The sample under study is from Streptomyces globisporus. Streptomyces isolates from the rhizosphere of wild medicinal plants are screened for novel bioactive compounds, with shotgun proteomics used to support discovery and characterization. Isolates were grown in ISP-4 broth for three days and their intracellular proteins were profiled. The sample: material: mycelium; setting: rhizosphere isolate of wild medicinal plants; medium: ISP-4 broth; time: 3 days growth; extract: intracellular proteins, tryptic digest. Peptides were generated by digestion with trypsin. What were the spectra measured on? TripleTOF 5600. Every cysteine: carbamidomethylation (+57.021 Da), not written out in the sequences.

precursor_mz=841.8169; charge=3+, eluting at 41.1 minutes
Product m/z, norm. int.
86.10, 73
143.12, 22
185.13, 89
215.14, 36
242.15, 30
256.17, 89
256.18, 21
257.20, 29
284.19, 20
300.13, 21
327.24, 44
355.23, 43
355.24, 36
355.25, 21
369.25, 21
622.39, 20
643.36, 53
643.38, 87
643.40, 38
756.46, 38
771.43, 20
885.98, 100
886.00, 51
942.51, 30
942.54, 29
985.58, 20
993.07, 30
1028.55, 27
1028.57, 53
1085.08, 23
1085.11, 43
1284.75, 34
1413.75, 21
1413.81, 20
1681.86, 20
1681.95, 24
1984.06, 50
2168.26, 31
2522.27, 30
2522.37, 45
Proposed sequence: LAAVLATLGATGAEGELTKLPAASGLK
Reliability: fairly confident, 90%
Calculated mass: 2522.4320 Da; Mass error: -1.2 ppm; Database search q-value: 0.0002; From protein: Probable cytosol aminopeptidase (pepA, A0ABM9GS58); Residues: 47-73; Observed mass: 2522.429 Da; Residues the ladder does not order: L1-A2, A6-T7, G9-T11, G12-A13, G15-K19, P21-K27
Peak assignments: 643.38 -> y7, 756.46 -> y8, 1284.75 -> y13, 1413.81 -> y14, 771.43 -> y16 2+, 885.98 -> y19 2+, 942.51 -> y20 2+, 1028.57 -> y22 2+, 1085.11 -> y23 2+, 185.13 -> b2, 256.17 -> b3, 355.24 -> b4, 622.39 -> b7-H2O, 327.24 -> a4, 242.15 -> internal AAV, 284.19 -> internal AVL, 86.10 -> Imm-L/I